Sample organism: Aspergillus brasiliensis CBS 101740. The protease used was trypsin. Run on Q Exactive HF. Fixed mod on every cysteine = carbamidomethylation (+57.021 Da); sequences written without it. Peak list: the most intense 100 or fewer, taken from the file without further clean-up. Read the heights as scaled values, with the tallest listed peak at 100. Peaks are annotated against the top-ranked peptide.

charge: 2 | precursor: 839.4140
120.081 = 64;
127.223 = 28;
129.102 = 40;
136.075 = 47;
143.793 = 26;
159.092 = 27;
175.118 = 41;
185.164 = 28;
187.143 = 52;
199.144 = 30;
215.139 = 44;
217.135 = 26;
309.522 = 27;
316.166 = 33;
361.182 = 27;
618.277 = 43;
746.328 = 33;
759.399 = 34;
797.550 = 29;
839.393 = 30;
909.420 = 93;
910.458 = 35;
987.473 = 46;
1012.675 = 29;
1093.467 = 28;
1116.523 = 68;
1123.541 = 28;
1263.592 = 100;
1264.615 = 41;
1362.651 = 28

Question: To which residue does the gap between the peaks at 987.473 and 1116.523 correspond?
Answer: The difference is 129.050, which corresponds to glutamate (E), residue mass 129.043.

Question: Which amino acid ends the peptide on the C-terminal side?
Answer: Arginine (R)

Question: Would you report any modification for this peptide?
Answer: Nope.

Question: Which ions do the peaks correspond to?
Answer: 1263.592 y11, 1116.523 y10, 120.081 imm. F, 987.473 y9, 618.277 y6, 175.118 y1, 746.328 y7, 316.166 b3, 1362.651 y12, 361.182 y3

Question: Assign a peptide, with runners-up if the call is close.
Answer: {"APFVFEQLQAADEGR": "confident"}

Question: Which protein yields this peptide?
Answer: MHD domain-containing protein (ASPBRDRAFT_53717, A0A1L9UPM9), residues 173 to 187.